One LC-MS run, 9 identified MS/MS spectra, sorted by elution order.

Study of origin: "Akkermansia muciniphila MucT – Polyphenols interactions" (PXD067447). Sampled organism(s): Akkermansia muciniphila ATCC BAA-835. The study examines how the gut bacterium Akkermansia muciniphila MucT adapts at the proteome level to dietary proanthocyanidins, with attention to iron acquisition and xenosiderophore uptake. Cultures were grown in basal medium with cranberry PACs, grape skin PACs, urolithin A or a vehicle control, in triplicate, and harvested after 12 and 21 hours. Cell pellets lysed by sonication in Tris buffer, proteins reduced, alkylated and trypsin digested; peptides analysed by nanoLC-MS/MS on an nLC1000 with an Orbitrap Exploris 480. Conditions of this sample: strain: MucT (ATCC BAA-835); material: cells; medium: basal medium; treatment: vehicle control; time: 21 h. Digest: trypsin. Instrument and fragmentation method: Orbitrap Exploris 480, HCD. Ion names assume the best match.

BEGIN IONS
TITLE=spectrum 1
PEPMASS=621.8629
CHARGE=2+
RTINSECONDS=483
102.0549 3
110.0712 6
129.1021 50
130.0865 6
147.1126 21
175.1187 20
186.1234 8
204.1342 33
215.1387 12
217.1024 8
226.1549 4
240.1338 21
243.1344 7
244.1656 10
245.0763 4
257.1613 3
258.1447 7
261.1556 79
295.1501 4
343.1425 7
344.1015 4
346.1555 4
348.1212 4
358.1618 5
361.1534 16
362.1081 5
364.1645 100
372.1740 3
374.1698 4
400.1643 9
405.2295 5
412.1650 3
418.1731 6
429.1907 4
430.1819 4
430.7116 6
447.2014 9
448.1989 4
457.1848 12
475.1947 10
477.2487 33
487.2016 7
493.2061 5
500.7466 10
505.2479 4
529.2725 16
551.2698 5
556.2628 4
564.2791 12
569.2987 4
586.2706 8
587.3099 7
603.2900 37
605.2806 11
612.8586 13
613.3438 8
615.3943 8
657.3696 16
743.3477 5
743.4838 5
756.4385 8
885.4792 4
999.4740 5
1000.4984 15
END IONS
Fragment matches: 175.1187 is y1, 615.3943 is y5, 743.4838 is y6, 243.1344 is b2, 372.1740 is b3, 102.0549 is a1, 215.1387 is a2, 612.8586 is precursor-H2O 2+, 613.3438 is precursor-NH3 2+
Interpretation: ELEQKAQIKR
Confidence: probable
Likely co-fragmented peptide: LEDEVKGGGNPK (2+), giving 147.1126 is y1, 244.1656 is y2, 358.1618 is b3, 487.2016 is b4, 529.2725 is y6, 586.2706 is b5, 657.3696 is y7, 756.4385 is y8, 885.4792 is y9, 999.4740 is b10, 1000.4984 is y10

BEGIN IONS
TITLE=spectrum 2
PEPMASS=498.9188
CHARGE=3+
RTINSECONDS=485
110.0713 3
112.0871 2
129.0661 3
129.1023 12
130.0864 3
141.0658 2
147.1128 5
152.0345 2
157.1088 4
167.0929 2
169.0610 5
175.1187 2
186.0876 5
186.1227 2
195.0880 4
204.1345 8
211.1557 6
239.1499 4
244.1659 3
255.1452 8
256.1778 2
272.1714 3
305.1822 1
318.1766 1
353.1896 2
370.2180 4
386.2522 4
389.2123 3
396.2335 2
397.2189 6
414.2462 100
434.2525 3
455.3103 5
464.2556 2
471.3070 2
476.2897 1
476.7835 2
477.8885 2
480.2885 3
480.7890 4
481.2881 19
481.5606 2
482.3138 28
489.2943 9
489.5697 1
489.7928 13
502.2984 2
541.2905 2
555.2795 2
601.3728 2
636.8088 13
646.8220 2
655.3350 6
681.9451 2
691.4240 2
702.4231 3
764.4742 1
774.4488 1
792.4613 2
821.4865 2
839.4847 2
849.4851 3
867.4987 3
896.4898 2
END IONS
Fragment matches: 147.1128 is y1, 204.1345 is y2, 318.1766 is y3, 389.2123 is y4, 502.2984 is y5, 601.3728 is y6, 702.4231 is y7, 839.4847 is y8, 896.4898 is y9, 541.2905 is y11 2+, 655.3350 is y14 2+, 186.0876 is b2, 129.1023 is y1-H2O, 130.0864 is y1-NH3, 186.1227 is y2-H2O, 646.8220 is y14-NH3 2+, 169.0610 is b2-NH3, 110.0713 is imm(H)
Interpretation: GQGGNNAGHTVIANGK
Confidence: probable

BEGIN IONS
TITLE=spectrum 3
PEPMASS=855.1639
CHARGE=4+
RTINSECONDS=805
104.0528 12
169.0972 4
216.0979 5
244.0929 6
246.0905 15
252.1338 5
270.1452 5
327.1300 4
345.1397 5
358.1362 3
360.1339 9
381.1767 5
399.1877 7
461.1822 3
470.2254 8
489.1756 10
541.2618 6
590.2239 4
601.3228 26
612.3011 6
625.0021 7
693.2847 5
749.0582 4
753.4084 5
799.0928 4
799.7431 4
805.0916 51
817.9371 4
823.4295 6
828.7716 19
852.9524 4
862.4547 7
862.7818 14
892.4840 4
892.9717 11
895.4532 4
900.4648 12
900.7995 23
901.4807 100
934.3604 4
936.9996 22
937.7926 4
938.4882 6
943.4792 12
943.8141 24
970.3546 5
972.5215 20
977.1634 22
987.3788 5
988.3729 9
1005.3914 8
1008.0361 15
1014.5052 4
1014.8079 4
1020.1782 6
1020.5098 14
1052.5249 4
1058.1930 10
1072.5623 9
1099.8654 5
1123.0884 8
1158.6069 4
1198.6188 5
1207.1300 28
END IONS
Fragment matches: 753.4084 is y15 2+, 852.9524 is y17 2+, 901.4807 is y18 2+, 601.3228 is y18 3+, 936.9996 is y19 2+, 625.0021 is y19 3+, 972.5215 is y20 2+, 1008.0361 is y21 2+, 1072.5623 is y22 2+, 1123.0884 is y23 2+, 749.0582 is y23 3+, 1158.6069 is y24 2+, 1207.1300 is y25 2+, 805.0916 is y25 3+, 828.7716 is y26 3+, 862.4547 is y27 3+, 900.4648 is y28 3+, 943.4792 is y29 3+, 977.1634 is y30 3+, 1020.1782 is y31 3+, 1058.1930 is y32 3+, 246.0905 is b2, 360.1339 is b3, 489.1756 is b4, 590.2239 is b5, 934.3604 is b8, 1005.3914 is b9, 892.4840 is y9-NH3, 892.9717 is y18-NH3 2+, 1198.6188 is y25-NH3 2+, 987.3788 is b9-H2O, 988.3729 is b9-NH3, 461.1822 is a4, 169.0972 is internal AP, 216.0979 is internal NT, 244.0929 is internal NE, 252.1338 is internal TAP-H2O, 270.1452 is internal TAP, 327.1300 is internal NET-H2O, 345.1397 is internal NET, 358.1362 is internal NNE, 399.1877 is internal PATE, 470.2254 is internal PATEA, 541.2618 is internal PATEAA, 104.0528 is imm(M), 862.7818 is y27 3+ 13C, 900.7995 is y28 3+ 13C, 943.8141 is y29 3+ 13C, 1020.5098 is y31 3+ 13C
Interpretation: MNNETENTAPATEAAAPAQAQQPATGGRGPRGPR
Confidence: confident

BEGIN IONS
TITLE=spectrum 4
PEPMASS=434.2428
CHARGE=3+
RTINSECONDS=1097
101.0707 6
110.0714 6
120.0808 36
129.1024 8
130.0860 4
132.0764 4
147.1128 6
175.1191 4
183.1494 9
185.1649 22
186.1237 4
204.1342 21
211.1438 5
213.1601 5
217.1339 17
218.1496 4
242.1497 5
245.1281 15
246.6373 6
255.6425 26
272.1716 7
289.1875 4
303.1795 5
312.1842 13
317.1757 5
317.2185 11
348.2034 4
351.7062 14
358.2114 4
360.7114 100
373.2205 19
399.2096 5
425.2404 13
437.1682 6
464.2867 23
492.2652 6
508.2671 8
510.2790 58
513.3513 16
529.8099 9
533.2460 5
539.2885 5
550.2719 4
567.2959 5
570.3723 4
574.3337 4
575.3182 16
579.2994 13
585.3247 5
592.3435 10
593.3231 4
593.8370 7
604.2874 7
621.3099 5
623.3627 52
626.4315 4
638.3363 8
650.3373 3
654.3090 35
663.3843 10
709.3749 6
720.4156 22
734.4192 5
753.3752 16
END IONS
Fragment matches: 147.1128 is y1, 204.1342 is y2, 317.2185 is y3, 464.2867 is y4, 592.3435 is y5, 663.3843 is y6, 734.4192 is y7, 529.8099 is y10 2+, 593.8370 is y11 2+, 399.2096 is b3, 567.2959 is b5, 638.3363 is b6, 709.3749 is b7, 129.1024 is y1-H2O, 130.0860 is y1-NH3, 186.1237 is y2-H2O, 575.3182 is y5-NH3, 585.3247 is y11-NH3 2+, 550.2719 is b5-NH3, 621.3099 is b6-NH3, 101.0707 is imm(Q), 120.0808 is imm(F)
Interpretation: NQRPAAAQFLGK
Confidence: confident

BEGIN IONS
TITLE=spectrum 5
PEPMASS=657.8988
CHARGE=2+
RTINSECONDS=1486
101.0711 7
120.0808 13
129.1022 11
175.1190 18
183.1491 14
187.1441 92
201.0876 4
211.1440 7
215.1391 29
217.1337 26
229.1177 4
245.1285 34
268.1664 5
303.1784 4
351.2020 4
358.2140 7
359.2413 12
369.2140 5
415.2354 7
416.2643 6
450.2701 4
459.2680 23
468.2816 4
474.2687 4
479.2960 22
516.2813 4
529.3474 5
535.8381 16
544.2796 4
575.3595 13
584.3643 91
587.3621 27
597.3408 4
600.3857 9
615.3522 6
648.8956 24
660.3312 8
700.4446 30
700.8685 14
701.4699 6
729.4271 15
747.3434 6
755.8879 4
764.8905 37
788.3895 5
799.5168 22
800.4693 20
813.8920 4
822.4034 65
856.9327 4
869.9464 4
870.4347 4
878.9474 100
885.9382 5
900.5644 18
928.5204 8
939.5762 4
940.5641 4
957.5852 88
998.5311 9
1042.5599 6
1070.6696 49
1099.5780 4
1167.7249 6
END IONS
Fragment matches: 175.1190 is y1, 459.2680 is y4, 587.3621 is y5, 700.4446 is y6, 799.5168 is y7, 900.5644 is y8, 957.5852 is y9, 479.2960 is y9 2+, 1070.6696 is y10, 535.8381 is y10 2+, 1167.7249 is y11, 584.3643 is y11 2+, 245.1285 is b2, 358.2140 is b3, 415.2354 is b4, 516.2813 is b5, 615.3522 is b6, 939.5762 is y9-H2O, 940.5641 is y9-NH3, 575.3595 is y11-H2O 2+, 597.3408 is b6-H2O, 217.1337 is a2, 648.8956 is precursor-H2O 2+, 183.1491 is internal PI-CO, 211.1440 is internal PI, 268.1664 is internal PIG, 369.2140 is internal PIGT, 468.2816 is internal PIGTV, 101.0711 is imm(Q), 120.0808 is imm(F)
Interpretation: FPIGTVIKGQVR
Confidence: confident

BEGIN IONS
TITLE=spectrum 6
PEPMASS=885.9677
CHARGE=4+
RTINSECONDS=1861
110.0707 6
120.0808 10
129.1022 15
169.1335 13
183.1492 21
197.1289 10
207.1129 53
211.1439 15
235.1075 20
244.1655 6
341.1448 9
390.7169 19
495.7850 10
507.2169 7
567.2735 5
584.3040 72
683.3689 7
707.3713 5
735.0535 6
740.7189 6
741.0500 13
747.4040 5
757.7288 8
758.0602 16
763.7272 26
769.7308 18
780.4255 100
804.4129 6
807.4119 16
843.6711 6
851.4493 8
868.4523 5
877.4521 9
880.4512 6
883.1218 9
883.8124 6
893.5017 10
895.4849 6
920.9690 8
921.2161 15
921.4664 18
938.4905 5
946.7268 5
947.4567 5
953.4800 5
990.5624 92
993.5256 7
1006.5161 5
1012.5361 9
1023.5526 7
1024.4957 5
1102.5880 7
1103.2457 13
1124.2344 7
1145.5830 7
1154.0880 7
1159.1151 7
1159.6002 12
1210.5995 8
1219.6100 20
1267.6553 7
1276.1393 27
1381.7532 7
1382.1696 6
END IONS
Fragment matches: 244.1655 is y2, 584.3040 is y5, 683.3689 is y6, 780.4255 is y7, 390.7169 is y7 2+, 893.5017 is y8, 990.5624 is y9, 495.7850 is y9 2+, 747.4040 is y14 2+, 235.1075 is b2, 507.2169 is b5, 740.7189 is b23 3+, 1154.0880 is b24 2+, 769.7308 is b24 3+, 1219.6100 is b25 2+, 129.1022 is y1-H2O, 567.2735 is y5-NH3, 868.4523 is b18-NH3 2+, 1145.5830 is b24-NH3 2+, 1210.5995 is b25-H2O 2+, 207.1129 is a2, 169.1335 is internal PV-CO, 183.1492 is internal IP-CO, 197.1289 is internal PV, 211.1439 is internal IP, 341.1448 is internal PEN, 110.0707 is imm(H), 120.0808 is imm(F), 741.0500 is b23 3+ 13C
Interpretation: SFSNAGLSIGGKKYATGIGTHATSMIPLPVPENPK
Confidence: probable

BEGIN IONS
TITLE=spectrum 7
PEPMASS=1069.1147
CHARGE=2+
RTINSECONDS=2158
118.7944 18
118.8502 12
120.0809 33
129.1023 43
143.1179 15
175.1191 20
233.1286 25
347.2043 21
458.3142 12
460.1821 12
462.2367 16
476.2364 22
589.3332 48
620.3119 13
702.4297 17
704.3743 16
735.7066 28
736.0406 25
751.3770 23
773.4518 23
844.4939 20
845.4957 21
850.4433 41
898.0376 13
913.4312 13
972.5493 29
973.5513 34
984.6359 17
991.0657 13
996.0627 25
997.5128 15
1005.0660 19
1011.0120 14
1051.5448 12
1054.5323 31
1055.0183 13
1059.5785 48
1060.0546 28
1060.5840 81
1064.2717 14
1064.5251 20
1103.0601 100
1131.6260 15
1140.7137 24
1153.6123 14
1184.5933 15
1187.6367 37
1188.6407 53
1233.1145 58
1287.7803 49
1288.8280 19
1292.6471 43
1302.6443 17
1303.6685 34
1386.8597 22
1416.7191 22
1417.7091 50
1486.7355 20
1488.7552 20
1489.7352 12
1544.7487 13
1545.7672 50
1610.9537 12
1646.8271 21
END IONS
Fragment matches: 984.6359 is y9, 1140.7137 is y11, 1287.7803 is y12, 1386.8597 is y13, 1610.9537 is y15, 898.0376 is y17 2+, 991.0657 is y19 2+, 751.3770 is b8, 850.4433 is b9, 997.5128 is b10, 1054.5323 is b11, 1153.6123 is b12, 996.0627 is b20 2+, 129.1023 is a2, 1060.5840 is precursor-NH3 2+, 120.0809 is imm(F)
Interpretation: GVGELASHVFGVAISRPTLVK
Confidence: probable
Likely co-fragmented peptide: GIDGFTGANDGASGAAAILETAR (2+), giving 175.1191 is y1, 347.2043 is y3, 589.3332 is y5, 773.4518 is y7, 844.4939 is y8, 972.5493 is y10, 1059.5785 is y11, 1187.6367 is y13, 1416.7191 is y15

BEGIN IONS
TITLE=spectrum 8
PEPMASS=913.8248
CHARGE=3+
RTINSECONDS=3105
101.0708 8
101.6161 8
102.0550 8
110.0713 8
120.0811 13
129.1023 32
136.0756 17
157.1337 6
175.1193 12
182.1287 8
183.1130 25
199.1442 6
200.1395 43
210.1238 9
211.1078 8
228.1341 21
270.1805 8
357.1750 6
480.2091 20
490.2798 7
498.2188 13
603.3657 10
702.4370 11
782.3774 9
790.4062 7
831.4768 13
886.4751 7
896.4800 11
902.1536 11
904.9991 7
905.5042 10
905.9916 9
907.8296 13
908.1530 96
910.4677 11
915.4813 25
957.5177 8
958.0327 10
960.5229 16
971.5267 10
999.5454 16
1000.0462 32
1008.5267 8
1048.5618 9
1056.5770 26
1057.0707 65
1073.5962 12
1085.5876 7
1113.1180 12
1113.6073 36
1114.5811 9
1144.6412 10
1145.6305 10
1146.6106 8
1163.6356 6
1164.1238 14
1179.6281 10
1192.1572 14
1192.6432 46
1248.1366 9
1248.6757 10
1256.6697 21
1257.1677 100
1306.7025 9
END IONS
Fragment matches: 175.1193 is y1, 490.2798 is y4, 603.3657 is y5, 702.4370 is y6, 831.4768 is y7, 960.5229 is y8, 1073.5962 is y9, 1144.6412 is y10, 999.5454 is y19 2+, 1056.5770 is y20 2+, 1113.1180 is y21 2+, 1163.6356 is y22 2+, 1192.1572 is y23 2+, 1256.6697 is y24 2+, 228.1341 is b2, 357.1750 is b3, 905.9916 is y17-NH3 2+, 1248.1366 is y24-NH3 2+, 210.1238 is b2-H2O, 211.1078 is b2-NH3, 498.2188 is b5-NH3, 782.3774 is b8-NH3, 101.0708 is a1, 200.1395 is a2, 907.8296 is precursor-H2O 3+, 908.1530 is precursor-NH3 3+, 102.0550 is imm(E), 1000.0462 is y19 2+ 13C
Interpretation: QVEGTINGIGERAGNVALEEVIMALR
Confidence: confident

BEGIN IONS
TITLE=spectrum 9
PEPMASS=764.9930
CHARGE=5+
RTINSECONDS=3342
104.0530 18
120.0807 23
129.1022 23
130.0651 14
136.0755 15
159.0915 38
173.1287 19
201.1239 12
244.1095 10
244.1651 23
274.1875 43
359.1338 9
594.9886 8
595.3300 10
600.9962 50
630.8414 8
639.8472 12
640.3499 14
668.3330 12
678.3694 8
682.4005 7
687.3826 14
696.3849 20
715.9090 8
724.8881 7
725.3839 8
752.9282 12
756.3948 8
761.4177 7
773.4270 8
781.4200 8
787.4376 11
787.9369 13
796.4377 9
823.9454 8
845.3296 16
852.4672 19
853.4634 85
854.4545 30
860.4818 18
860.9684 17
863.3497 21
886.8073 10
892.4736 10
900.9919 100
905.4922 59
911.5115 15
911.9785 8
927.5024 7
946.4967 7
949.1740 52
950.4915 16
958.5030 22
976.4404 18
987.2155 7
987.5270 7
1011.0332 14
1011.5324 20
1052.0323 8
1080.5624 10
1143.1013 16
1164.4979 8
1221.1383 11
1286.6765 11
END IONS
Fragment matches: 274.1875 is y2, 687.3826 is y6, 668.3330 is y11 2+, 724.8881 is y12 2+, 781.4200 is y13 2+, 853.4634 is y22 3+, 905.4922 is y24 3+, 949.1740 is y25 3+, 863.3497 is b8, 976.4404 is b9, 1164.4979 is b11, 950.4915 is b26 3+, 120.0807 is b2-H2O 2+, 845.3296 is b8-H2O, 104.0530 is imm(M), 725.3839 is y12 2+ 13C
Interpretation: KQCEEASSIMGVPSLREATLELLESFREQLGDVR
Confidence: probable